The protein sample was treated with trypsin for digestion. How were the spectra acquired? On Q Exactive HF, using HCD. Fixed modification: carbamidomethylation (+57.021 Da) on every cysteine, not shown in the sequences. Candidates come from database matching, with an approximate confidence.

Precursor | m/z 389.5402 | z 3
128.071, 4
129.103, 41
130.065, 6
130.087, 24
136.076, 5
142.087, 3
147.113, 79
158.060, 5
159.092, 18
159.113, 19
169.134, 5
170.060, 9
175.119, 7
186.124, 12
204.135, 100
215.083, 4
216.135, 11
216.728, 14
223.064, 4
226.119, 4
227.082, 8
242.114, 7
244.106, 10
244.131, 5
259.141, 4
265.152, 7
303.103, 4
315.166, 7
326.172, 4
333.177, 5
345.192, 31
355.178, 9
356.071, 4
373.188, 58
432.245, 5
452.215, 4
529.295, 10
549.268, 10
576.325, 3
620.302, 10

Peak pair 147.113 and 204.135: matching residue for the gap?
Gap 57.022: glycine (G), residue mass 57.021.

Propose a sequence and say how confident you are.
EPDKPAPVEGK
Estimated confidence: 0.99

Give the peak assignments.
129.103 is y1-H2O; 130.087 is y1-NH3; 147.113 is y1; 186.124 is y2-H2O; 204.135 is y2; 216.135 is int. DK-CO; 244.131 is int. DK; 265.152 is y5²⁺; 315.166 is y3-H2O; 326.172 is int. PVE; 333.177 is y3; 432.245 is y4; 452.215 is b4-H2O; 529.295 is y5; 549.268 is b5-H2O; 620.302 is b6-H2O

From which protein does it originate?
Reticulon-1 (RTN1, Q16799), residues 238 to 248.